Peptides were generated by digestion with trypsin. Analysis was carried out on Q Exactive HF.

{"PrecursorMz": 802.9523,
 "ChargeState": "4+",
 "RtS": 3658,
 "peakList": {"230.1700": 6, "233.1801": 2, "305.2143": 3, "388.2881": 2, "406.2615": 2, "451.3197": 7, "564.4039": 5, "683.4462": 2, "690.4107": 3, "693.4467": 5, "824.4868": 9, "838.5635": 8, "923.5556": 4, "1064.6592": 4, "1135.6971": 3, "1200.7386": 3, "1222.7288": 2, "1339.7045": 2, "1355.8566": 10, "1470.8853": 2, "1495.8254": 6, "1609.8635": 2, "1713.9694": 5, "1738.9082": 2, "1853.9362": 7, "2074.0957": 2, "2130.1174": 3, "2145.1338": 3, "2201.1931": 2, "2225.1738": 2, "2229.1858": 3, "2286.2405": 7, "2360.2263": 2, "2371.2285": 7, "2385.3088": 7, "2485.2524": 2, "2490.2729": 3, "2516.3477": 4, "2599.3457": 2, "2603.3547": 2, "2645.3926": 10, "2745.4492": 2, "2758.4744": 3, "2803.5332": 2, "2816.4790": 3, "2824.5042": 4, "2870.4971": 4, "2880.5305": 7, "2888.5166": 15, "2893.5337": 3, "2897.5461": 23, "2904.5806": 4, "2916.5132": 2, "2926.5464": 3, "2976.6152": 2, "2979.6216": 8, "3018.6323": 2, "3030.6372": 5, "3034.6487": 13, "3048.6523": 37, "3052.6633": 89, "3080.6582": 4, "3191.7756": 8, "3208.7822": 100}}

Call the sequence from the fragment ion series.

Precursor m/z 802.9523, charge 4+, neutral mass 3207.780 Da.

y ions read from the C-terminal end; the starting point is water plus a proton (19.018):
y1 451.3197: +432.3019 = K(+304.21)
y2 564.4039: +113.0842 = L/I
y3 693.4467: +129.0428 = E
y4 824.4868: +131.0401 = M
y5 923.5556: +99.0688 = V
y6 1355.8566: +432.3010 = K(+304.21)
y7 1470.8853: +115.0287 = D
y9 1713.9694: +243.0841 = perhaps D + Q, or E + N, or G + W (order unknown)
y? 2074.0957: +360.1263 = a gap (residues unknown)
y? 2145.1338: +71.0381 = A
y? 2371.2285: +226.0947 = perhaps E + P (order unknown)
y? 2803.5332: +432.3047 = K(+304.21)
Last y ion to MH+: 405.25 = T with the terminal +304.21

Here is the b series, read from the N-terminus and starting from a proton (1.007):
b1 406.2615: +405.2542 = T with the terminal +304.21
b2 838.5635: +432.3020 = K(+304.21)
b4 1064.6592: +226.0957 = perhaps E + P (order unknown)
b5 1135.6971: +71.0379 = A
b6 1222.7288: +87.0317 = S
b? 1495.8254: +273.0966 = perhaps C(+57.02) + L/I, or S + W (order unknown)
b? 1609.8635: +114.0381 = N
b? 1738.9082: +129.0447 = E
b? 1853.9362: +115.0280 = D
b? 2286.2405: +432.3043 = K(+304.21)
b? 2385.3088: +99.0683 = V
b? 2516.3477: +131.0389 = M
b? 2645.3926: +129.0449 = E
b? 2758.4744: +113.0818 = L/I
Taking water and the last b ion from MH+ leaves 432.30 = K(+304.21)

Result: [TMTpro]-TK[TMTpro](226.0957 Da)AS(273.0966 Da)NEDK[TMTpro]VMELK[TMTpro], incomplete where a mass is shown. L = Leu or Ile.

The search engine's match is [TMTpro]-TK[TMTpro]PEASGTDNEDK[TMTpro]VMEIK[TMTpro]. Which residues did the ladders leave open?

226.0957 = PE (calculated 226.095)
273.0966 = GTD (calculated 273.096)
Peptide mass: 3207.780 Da (calculated).

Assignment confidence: firm
Annotation: 305.2143: tag ion; 406.2615: b1; 451.3197: y1; 564.4039: y2; 693.4467: y3; 824.4868: y4; 838.5635: b2; 923.5556: y5; 1064.6592: b4; 1135.6971: b5; 1222.7288: b6; 1355.8566: y6; 1470.8853: y7; 1495.8254: b9; 1609.8635: b10; 1713.9694: y9; 1738.9082: b11; 1853.9362: b12; 2074.0957: y13; 2145.1338: y14; 2286.2405: b13; 2371.2285: y16; 2385.3088: b14; 2516.3477: b15; 2645.3926: b16; 2758.4744: b17; 2803.5332: y17; 3208.7822: precursor